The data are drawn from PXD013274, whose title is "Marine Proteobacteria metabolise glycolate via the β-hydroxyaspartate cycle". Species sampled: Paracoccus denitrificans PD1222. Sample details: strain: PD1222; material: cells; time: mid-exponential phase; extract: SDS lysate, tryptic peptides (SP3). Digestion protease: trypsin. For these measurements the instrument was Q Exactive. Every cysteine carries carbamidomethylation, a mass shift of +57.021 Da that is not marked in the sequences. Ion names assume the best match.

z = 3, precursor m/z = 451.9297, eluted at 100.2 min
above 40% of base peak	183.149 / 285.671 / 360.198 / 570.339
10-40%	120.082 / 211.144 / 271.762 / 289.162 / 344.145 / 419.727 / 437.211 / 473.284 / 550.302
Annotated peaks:
289.162 → y3 +GGR
360.198 → y4 +A
473.284 → y5 +L
570.339 → y6 +P
285.671 → y6^2+
344.145 → b3 +LDD
183.149 → internal-IP-CO
211.144 → internal-IP
Best match: LDDLLTIPLAGGR
Confidence in the match: highly likely
Runners-up: n/a
Modified residues: none
Theoretical neutral mass: 1352.7664 Da
Precursor mass error: +0.7 ppm
Share of listed intensity explained: 80%
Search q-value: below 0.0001
Protein: Malate synthase G (glcB, A1B9C3)
Position in protein: 561-573
Order not fixed by the main ion series: L1-D3, L4-I7, G11-R13